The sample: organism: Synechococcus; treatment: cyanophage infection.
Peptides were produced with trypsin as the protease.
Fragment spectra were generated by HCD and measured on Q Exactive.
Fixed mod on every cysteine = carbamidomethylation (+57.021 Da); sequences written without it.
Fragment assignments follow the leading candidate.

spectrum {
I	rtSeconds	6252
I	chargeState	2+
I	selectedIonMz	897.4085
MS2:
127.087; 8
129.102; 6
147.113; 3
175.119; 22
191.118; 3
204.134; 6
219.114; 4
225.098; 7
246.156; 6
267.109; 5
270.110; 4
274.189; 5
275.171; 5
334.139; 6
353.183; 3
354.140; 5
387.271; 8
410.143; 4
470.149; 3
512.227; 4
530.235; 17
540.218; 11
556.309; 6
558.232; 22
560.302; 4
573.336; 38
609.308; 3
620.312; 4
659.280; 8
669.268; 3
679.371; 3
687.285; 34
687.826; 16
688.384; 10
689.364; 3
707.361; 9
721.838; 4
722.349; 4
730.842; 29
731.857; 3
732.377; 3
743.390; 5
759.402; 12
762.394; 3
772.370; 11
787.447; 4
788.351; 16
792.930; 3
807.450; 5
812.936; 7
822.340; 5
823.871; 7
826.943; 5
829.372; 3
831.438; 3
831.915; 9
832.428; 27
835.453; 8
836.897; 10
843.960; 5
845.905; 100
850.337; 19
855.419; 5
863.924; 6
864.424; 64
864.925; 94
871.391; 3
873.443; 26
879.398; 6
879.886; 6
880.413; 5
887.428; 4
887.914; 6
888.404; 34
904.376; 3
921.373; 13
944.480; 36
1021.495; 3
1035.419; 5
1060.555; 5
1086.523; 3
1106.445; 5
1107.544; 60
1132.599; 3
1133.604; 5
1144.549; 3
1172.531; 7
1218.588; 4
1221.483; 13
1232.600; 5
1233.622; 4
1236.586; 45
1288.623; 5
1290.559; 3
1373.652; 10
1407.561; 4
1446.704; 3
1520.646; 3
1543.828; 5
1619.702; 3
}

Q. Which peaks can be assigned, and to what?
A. 175.119: y1, 274.189: y2, 387.271: y3, 573.336: y5, 759.402: y7, 873.443: y8, 944.480: y9, 1107.544: y10, 1236.586: y11, 1373.652: y12, 730.842: y13(2+), 788.351: y14(2+), 823.871: y15(2+), 219.114: b2, 334.139: b3, 558.232: b5, 850.337: b7, 921.373: b8, 1035.419: b9, 1106.445: b10, 1221.483: b11, 1407.561: b13, 1520.646: b14, 1619.702: b15, 556.309: y5-NH3, 1218.588: y11-H2O, 721.838: y13-H2O(2+), 540.218: b5-H2O, 669.268: b6-H2O, 191.118: a2, 530.235: a5, 822.340: a7, 888.404: prec-H2O(2+), 225.098: internal-SH, 267.109: internal-HE, 354.140: internal-SHE

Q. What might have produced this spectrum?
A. FADSHEYANADGELVR
Est. probability: 99%
Could also be: -

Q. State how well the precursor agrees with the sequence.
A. m/z (calc) = 897.4081; error = +0.4 ppm.

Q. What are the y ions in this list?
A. y1, y2, y3, y5, y7, y8, y9, y10, y11, y12, y13, y14 and y15.

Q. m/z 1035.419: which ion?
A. For m/z 1035.419, the assignment is b9: the first 9 residues (FADSHEYAN), charge 1+.